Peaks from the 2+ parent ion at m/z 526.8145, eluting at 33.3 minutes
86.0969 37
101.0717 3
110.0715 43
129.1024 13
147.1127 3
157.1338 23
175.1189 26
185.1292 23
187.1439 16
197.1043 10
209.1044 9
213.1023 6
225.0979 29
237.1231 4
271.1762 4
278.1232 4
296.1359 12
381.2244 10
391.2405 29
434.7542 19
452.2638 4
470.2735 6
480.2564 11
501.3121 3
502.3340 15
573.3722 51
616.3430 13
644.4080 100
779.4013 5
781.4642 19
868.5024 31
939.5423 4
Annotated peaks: 86.0969 -> Imm-L/I, 110.0715 -> Imm-H, 157.1338 -> a2, 175.1189 -> y1, 185.1292 -> b2, 197.1043 -> int SH-CO, 209.1044 -> int HA, 225.0979 -> int SH, 271.1762 -> y2-NH3, 278.1232 -> int ASH-H2O, 296.1359 -> int ASH, 391.2405 -> y7^2+, 434.7542 -> y8^2+, 452.2638 -> a5, 470.2735 -> y9^2+, 480.2564 -> b5, 502.3340 -> y4, 573.3722 -> y5, 644.4080 -> y6, 781.4642 -> y7, 868.5024 -> y8, 939.5423 -> y9
What it could be:
* LASHAATLLR	0.99
Mods: none
Precursor mass error: +0.6 ppm
Matched intensity: 87%
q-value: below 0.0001
Measured neutral mass: 1051.614 Da

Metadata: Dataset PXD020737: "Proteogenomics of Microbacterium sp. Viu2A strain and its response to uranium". The biological source of the sample is Microbacterium sp. Shotgun proteomics of the bacterium Microbacterium sp. Viu2A exposed to 10 µM uranyl nitrate versus an unexposed control. Cells were sampled 30 min, 4 h and 24 h after exposure, and proteins were identified against a database derived from the strain's complete genome. Experimental condition: strain: Viu2A. Enzymatic digestion was performed using trypsin. Acquired on Q Exactive HF.